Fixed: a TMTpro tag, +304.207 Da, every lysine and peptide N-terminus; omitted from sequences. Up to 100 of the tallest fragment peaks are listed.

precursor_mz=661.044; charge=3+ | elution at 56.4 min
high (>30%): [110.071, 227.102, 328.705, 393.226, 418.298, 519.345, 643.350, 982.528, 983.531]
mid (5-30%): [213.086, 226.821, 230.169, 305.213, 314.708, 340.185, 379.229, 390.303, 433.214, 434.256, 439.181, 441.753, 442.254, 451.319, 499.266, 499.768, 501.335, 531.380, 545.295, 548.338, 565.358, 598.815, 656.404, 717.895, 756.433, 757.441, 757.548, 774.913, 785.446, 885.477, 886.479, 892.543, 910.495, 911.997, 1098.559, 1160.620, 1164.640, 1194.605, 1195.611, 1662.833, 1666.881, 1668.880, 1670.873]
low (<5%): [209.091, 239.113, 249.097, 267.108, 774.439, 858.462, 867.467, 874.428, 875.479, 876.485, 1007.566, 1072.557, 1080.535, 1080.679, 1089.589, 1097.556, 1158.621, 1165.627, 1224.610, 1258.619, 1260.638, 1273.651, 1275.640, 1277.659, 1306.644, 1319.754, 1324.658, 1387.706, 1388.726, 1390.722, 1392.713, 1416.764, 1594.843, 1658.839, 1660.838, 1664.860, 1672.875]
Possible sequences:
- ELN(+0.98)GRVDVVENK (80%)
- none of these (20%)
Fragment matches:
cleaved tag	305.21
b1	434.26
y1	451.32
a2	519.35
b7++	545.30
y2-NH3	548.34
y2	565.36
y10++	717.90
y11++	774.44
b5-NH3	858.46
b5	875.48
y5	892.54
y6	1007.57
b7-NH3	1072.56
b7	1089.59
y9	1319.75
b10	1416.76

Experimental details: Cleaved with trypsin. The measurements were made on Orbitrap Fusion Lumos.